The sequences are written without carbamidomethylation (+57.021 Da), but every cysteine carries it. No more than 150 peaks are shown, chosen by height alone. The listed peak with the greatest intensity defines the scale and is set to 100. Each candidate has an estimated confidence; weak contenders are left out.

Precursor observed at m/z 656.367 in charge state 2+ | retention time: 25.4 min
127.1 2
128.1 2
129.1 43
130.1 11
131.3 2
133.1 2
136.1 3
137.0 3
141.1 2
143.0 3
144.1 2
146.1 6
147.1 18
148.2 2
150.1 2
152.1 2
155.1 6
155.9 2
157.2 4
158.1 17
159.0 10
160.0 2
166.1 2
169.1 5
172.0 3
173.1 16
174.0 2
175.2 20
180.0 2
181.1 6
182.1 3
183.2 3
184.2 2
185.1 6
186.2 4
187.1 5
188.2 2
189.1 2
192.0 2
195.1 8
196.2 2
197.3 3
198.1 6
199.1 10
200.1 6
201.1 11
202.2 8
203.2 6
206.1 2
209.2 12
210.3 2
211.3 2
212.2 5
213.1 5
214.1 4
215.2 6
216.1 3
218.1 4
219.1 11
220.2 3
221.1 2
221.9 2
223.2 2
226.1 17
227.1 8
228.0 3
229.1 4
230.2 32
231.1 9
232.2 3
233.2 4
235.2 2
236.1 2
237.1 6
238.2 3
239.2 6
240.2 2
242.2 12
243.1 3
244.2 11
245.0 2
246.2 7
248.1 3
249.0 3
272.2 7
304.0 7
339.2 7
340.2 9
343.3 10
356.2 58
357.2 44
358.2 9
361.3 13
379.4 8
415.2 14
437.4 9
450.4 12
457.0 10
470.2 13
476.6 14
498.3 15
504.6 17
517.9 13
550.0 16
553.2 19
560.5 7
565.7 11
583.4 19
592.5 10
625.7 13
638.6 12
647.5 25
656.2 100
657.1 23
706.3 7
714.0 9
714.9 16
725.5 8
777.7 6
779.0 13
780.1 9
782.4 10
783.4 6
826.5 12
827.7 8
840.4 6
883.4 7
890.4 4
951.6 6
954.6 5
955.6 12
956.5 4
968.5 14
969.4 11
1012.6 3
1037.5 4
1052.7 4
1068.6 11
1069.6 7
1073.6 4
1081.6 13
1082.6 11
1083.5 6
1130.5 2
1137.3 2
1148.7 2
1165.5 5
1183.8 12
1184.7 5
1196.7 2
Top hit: KDIETNLHTLK - 99%
Elemental formula: C57H98N16O19
Calculated monoisotopic mass: 1310.7194 Da
Backbone bonds with an ion: 9 of 10
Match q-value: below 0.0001
Species: Mycolicibacterium smegmatis
Precursor neutral mass: 1310.719 Da
Annotated peaks:
129.1  y1-H2O
647.5  precursor-H2O^2
583.4  b10^2 or y10-H2O^2
147.1  y1
226.1  b2-H2O
498.3  y4
361.3  y3
826.5  y7
1183.8  y10
955.6  y8
242.2  y2-H2O
244.2  b2
1068.6  y9
592.5  y10^2
340.2  b3-NH3
827.7  y7 M+1
725.5  y6
339.2  b3-H2O
1069.6  y9 M+1
951.6  b8
1184.7  y10 M+1
1165.5  b10
956.5  y8 M+1
1052.7  b9
1148.7  b10-NH3

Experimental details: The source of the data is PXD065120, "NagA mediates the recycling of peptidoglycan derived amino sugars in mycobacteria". Source organism: Mycolicibacterium smegmatis. Recorded for this sample: material: whole cells; medium: Middlebrook 7H9; time: mid-exponential phase (OD600 0.8); genotype: wild type. For digestion, trypsin was used. Acquisition was done on Orbitrap Fusion. Fragment masses are of low resolution, good to about 0.5 m/z.